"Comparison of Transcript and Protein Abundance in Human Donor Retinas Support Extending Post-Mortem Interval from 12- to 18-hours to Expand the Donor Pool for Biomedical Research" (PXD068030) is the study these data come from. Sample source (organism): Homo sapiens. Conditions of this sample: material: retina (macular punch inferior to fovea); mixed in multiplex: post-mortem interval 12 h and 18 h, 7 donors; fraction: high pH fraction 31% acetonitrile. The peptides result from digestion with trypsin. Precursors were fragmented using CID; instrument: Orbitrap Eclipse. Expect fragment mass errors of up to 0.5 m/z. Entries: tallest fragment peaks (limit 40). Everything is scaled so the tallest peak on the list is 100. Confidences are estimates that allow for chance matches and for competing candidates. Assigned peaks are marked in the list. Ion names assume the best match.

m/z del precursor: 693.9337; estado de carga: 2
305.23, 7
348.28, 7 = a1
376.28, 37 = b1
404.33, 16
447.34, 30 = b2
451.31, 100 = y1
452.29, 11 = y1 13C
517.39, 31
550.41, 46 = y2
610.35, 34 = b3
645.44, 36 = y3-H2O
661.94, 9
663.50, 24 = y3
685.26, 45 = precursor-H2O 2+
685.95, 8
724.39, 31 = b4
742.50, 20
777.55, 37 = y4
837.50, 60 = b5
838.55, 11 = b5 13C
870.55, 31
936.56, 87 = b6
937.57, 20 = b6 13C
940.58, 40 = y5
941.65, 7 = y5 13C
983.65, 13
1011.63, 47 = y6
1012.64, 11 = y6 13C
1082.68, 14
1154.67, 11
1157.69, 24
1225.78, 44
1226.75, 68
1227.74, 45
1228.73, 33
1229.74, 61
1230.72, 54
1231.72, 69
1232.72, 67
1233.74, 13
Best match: (tmtpro)-AAYNLVK(tmtpro)
How sure: 99%
Mods: a TMTpro tag on the N-terminus and a TMTpro tag on K7
Molecular formula: C52[13C]14H109N11[15N]4O16
Calculated mass: 1385.8528 Da
Intensity explained: 53%
Backbone bonds with an ion: 6 of 6
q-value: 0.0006
Protein match: ATP-dependent 6-phosphofructokinase, muscle type (PFKM, P08237)
Residues: 101-107
Neutral mass: 1385.853 Da